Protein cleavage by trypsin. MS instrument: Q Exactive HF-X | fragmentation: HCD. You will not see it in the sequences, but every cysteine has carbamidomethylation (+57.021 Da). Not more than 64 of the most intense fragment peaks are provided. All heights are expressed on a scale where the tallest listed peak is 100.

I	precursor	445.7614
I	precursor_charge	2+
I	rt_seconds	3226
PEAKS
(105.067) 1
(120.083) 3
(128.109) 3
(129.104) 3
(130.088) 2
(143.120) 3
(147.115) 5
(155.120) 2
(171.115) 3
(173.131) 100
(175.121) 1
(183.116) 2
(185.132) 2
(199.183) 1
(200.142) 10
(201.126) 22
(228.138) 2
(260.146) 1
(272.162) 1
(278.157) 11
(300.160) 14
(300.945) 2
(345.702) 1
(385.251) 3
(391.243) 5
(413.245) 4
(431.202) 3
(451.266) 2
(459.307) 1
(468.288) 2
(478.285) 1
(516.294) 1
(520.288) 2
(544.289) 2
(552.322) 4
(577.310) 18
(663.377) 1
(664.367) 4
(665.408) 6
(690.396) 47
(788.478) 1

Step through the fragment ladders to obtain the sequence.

Charge 2+ and m/z 445.7614 put the neutral mass of the precursor at 889.508 Da.

y series, read from the C-terminus, starting from water plus a proton (19.018):
y1 147.115: +128.097 = K
y2 278.157: +131.042 = M
y3 391.243: +113.086 = L/I
y4 520.288: +129.045 = E
y5 577.310: +57.022 = G
y6 690.396: +113.086 = L/I
Interval from the last y ion to the full peptide (MH+): 200.12 = a gap, perhaps L/I + S, or T + V

That gives <200.12>LGELMK; these steps do not settle the rest. Any L could be I.

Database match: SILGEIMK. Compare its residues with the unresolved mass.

- SI: calculated 200.116, observed 200.12
Total: 889.494 Da calculated, 889.508 Da from the precursor.

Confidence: 99%
Annotated peaks: {"147.12": "y1", "278.16": "y2", "391.24": "y3", "520.29": "y4", "577.31": "y5", "690.40": "y6", "345.70": "y6^2", "201.13": "b2", "129.10": "y1-H2O", "130.09": "y1-NH3", "260.15": "y2-H2O", "183.12": "b2-H2O", "173.13": "a2", "143.12": "internal LG-CO", "171.12": "internal LG", "300.16": "internal LGE", "413.25": "internal ILGE", "431.20": "internal GEIM"}